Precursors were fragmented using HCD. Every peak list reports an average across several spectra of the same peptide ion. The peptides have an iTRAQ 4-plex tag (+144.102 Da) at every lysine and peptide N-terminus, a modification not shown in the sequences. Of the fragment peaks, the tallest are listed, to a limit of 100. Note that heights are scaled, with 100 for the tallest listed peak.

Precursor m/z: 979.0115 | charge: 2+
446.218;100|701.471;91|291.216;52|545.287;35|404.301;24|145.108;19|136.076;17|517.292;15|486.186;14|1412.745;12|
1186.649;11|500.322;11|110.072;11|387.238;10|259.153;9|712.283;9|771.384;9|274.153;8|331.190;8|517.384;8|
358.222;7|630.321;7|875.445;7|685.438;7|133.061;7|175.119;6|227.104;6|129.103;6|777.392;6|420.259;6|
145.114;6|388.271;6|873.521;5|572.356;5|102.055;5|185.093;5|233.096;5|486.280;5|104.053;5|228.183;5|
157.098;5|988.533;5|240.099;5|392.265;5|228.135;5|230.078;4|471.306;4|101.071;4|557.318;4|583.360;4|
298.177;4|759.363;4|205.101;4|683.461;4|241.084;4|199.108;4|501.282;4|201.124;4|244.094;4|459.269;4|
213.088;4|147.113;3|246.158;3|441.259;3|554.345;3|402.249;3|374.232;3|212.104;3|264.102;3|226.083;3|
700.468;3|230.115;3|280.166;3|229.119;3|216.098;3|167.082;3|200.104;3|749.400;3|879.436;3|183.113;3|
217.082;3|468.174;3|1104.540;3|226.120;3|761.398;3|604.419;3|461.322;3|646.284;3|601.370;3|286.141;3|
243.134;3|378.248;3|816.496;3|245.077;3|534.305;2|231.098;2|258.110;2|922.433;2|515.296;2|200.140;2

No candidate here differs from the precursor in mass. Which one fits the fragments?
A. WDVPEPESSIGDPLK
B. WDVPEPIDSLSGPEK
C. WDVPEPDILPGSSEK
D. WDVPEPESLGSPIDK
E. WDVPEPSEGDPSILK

Best fit: E

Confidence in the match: firm, 99%
Explained peaks: y(1) = 291.216; y(2) = 404.301; y(3) = 517.384; y(4) = 604.419; y(5) = 701.471; y(6) = 816.496; y(7) = 873.521; y(10) = 1186.649; y(12) = 1412.745; b(1) = 331.190; b(2) = 446.218; b(3) = 545.287; b(5) = 771.384; y(5)-18 = 683.461; a(3) = 517.292; int PS-28 = 157.098; int PS-18 = 167.082; int SI-18 = 183.113; int PS = 185.093; int PE-28 = 199.108; int SI = 201.124; int DP = 213.088; int SE = 217.082; int PE = 227.104; int PSI-18 = 280.166; int PSI = 298.177; int PSEGD = 486.186; imm(E) = 102.055; intact tag = 145.108